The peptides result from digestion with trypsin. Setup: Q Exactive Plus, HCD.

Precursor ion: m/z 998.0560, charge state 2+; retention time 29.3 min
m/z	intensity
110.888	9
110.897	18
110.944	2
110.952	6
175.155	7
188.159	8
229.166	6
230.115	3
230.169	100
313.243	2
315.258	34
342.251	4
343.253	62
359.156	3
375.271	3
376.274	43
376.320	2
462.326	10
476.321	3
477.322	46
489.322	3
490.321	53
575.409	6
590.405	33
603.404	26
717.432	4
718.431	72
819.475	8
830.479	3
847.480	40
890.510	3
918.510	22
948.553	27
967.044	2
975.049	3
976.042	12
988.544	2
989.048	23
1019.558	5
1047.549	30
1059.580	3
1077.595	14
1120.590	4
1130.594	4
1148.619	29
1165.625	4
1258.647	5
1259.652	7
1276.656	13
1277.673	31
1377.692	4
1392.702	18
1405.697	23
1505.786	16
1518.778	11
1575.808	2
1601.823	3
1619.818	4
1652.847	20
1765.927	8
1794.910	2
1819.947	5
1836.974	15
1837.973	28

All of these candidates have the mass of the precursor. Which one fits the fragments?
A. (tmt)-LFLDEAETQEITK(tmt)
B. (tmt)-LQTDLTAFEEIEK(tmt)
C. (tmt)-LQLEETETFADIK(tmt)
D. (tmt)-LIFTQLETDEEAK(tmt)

A
Ion matches (b and y): 20 for A, 5 for B, 4 for C and 6 for D.

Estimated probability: 0.99
Ions assigned:
ion	m/z
tag ion	230.169
b4	718.431
b1	343.253
b2	490.321
y2	477.322
y1	376.274
b5	847.480
a1	315.258
y3	590.405
y9	1277.673
b7	1047.549
y6	948.553
b3	603.404
parent-H2O++	989.048
b10	1405.697
b6	918.510
y12	1652.847
y10	1392.702
y11	1505.786
y7	1077.595
b9	1276.656
b11	1518.778
a2	462.326
a5	819.475
b9-H2O isotope	1259.652
a3	575.409
b9-H2O	1258.647
a7	1019.558
b8-H2O	1130.594
b12	1619.818
internal-ETQ	359.156
b12-H2O	1601.823
a6	890.510
y7-H2O	1059.580
y5-NH3	830.479
internal-TQ	230.115